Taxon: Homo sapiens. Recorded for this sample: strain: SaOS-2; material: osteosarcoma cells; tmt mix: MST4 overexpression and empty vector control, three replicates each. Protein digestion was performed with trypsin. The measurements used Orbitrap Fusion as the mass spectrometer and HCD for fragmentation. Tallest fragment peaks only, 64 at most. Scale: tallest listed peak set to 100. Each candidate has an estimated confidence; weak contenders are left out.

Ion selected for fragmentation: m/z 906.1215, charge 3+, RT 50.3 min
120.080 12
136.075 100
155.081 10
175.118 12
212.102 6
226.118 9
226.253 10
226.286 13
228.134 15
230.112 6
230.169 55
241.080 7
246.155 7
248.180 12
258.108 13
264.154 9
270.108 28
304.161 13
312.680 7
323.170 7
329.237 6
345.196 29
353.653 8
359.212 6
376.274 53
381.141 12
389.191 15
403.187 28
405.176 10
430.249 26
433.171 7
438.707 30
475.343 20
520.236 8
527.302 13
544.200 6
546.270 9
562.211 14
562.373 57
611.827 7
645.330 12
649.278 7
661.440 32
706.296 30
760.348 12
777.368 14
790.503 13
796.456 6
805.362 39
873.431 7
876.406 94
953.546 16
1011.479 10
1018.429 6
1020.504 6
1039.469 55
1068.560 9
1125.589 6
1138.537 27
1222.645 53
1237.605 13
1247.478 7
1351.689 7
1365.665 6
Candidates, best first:
  [TMT6plex]-DGSC[Carbamidomethyl]GVAYVVQEPGDYEVSVK[TMT6plex] (very high)
Formula: C113[13C]8H188N26[15N]2O40S; Error: -1.5 ppm; Explained intensity: 68%; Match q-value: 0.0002; Protein match: Filamin-A (FLNA, P21333); Precursor neutral mass: 2715.343 Da
Fragment matches: 376.274 = y1, 475.343 = y2, 562.373 = y3, 661.440 = y4, 953.546 = y6, 1068.560 = y7, 1125.589 = y8, 1222.645 = y9, 611.827 = y9(2+), 1351.689 = y10, 345.196 = b1, 649.278 = b4, 706.296 = b5, 805.362 = b6, 876.406 = b7, 1039.469 = b8, 1138.537 = b9, 1237.605 = b10, 1365.665 = b11, 777.368 = a6, 155.081 = internal PG, 228.134 = internal VQ, 230.112 = internal QE-CO, 258.108 = internal QE, 270.108 = internal PGD, 433.171 = internal PGDY, 562.211 = internal PGDYE, 136.075 = Y immonium, 230.169 = tag ion